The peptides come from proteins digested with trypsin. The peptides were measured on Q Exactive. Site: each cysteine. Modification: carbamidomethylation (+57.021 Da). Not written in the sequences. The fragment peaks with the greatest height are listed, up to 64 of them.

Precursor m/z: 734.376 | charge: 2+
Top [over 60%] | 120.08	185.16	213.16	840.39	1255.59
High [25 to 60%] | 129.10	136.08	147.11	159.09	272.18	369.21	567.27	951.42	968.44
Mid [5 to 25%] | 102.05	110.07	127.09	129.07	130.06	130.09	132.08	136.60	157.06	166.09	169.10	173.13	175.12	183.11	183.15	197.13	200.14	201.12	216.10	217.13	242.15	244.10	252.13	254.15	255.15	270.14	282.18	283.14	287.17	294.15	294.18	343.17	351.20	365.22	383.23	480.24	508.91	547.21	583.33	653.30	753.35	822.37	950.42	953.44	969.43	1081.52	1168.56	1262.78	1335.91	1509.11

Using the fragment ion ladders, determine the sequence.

The 2+ precursor ion, m/z 734.376, has neutral mass 1466.737 Da.

y-ion ladder, read starting at the C-terminus, from H2O plus a proton (19.018):
y1 147.11: +128.09 = K
y2 294.18: +147.07 = F
y3 365.22: +71.04 = A
y4 480.24: +115.02 = D
y5 567.27: +87.03 = S
y6 753.35: +186.08 = W
y7 840.39: +87.04 = S
y8 968.44: +128.05 = Q
y9 1081.52: +113.08 = L/I
y10 1168.56: +87.04 = S
y11 1255.59: +87.03 = S
MH+ minus the last y ion: 212.15 = a gap consistent with L/I + V

That gives <gap 212.15>SSLQSWSDAFK; these steps do not settle the rest. L = Leu or Ile.

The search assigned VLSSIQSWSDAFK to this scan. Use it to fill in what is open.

VL accounts for the 212.15 gap (calc. 212.152).
Total: 1466.741 Da calculated, 1466.737 Da from the precursor.

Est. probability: 0.99
Peak annotations: 185.16 is a2; 213.16 is b2; 1255.59 is y11; 120.08 is immonium F; 840.39 is y7; 968.44 is y8; 159.09 is immonium W; 129.10 is y1-18; 567.27 is y5; 951.42 is y8-17; 147.11 is y1; 369.21 is b4-18; 1081.52 is y9; 130.09 is y1-17; 294.18 is y2; 201.12 is internal LS; 1168.56 is y10; 753.35 is y6; 173.13 is internal LS-28; 365.22 is y3; 480.24 is y4; 183.11 is internal LS-18; 282.18 is b3-18; 950.42 is y8-18; 822.37 is y7-18; 216.10 is internal QS; 242.15 is internal IQ